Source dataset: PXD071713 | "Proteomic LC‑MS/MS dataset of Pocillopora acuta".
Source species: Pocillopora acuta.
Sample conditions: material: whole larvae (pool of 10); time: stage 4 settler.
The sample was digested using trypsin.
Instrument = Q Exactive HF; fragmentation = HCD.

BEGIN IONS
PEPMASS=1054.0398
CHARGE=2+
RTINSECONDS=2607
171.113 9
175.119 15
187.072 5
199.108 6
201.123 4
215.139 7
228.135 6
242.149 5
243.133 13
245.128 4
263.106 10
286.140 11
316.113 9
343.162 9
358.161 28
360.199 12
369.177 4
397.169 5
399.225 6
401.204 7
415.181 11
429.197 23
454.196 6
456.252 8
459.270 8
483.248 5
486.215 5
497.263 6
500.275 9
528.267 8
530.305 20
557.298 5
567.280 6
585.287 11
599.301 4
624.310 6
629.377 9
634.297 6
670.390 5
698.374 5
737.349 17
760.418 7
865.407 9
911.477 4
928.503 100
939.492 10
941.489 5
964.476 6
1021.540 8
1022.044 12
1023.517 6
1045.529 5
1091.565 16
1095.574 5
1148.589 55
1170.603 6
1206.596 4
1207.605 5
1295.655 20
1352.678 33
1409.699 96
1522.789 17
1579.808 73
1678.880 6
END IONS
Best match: LEDAVGLGGFGYPAMVAVNAR (almost certain)
Modified residues: none
Molecular formula: C94H147N25O28S
Error: +3.9 ppm
Intensity explained: 78%
Order not shown by the fragments: L1-E2, P13-A14, N19-A20
Peak labels: 171.113 internal AV; 175.119 y1; 187.072 internal DA; 215.139 a2; 228.135 internal AVG; 243.133 b2; 286.140 internal DAV; 316.113 internal EDA; 343.162 internal DAVG; 358.161 b3; 360.199 y3; 401.204 a4; 415.181 internal EDAV; 429.197 b4; 459.270 y4; 500.275 a5; 528.267 b5; 530.305 y5; 567.280 b6-18; 585.287 b6; 629.377 y6; 698.374 b7; 760.418 y7; 911.477 y9-17; 928.503 y9; 1045.529 precursor-17(2+); 1091.565 y10; 1148.589 y11; 1295.655 y12; 1352.678 y13; 1409.699 y14; 1522.789 y15; 1579.808 y16; 1678.880 y17